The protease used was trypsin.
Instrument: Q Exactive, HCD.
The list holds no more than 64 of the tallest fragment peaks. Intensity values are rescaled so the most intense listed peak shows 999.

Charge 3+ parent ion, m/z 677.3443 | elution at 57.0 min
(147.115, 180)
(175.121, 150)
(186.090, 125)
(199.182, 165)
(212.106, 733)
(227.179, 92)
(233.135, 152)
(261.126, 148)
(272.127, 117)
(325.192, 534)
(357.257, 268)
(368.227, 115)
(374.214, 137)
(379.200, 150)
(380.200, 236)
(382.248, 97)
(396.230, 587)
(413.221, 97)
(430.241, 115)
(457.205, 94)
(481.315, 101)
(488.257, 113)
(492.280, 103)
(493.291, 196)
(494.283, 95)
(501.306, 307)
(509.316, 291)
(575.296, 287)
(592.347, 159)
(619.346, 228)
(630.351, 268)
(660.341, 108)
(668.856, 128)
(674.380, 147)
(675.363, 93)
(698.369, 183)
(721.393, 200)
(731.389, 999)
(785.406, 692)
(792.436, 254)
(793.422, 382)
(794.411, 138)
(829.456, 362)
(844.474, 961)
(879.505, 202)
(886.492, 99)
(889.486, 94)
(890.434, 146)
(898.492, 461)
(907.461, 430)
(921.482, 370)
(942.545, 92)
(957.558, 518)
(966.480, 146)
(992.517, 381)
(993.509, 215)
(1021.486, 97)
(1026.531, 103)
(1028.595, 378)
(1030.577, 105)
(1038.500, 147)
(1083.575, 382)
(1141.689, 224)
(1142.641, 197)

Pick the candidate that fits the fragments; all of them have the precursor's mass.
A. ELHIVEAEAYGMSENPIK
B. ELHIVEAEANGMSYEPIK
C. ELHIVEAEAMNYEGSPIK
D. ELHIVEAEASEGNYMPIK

Option C: ELHIVEAEAMNYEGSPIK.

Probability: 98%
Ion assignments: 147.115 y1, 357.257 y3, 501.306 y5, 630.351 y6, 793.422 y7, 907.461 y8, 1038.500 y9, 380.200 b3, 493.291 b4, 592.347 b5, 721.393 b6, 792.436 b7, 921.482 b8, 992.517 b9, 890.434 y8-NH3, 1021.486 y9-NH3, 272.127 internal AEA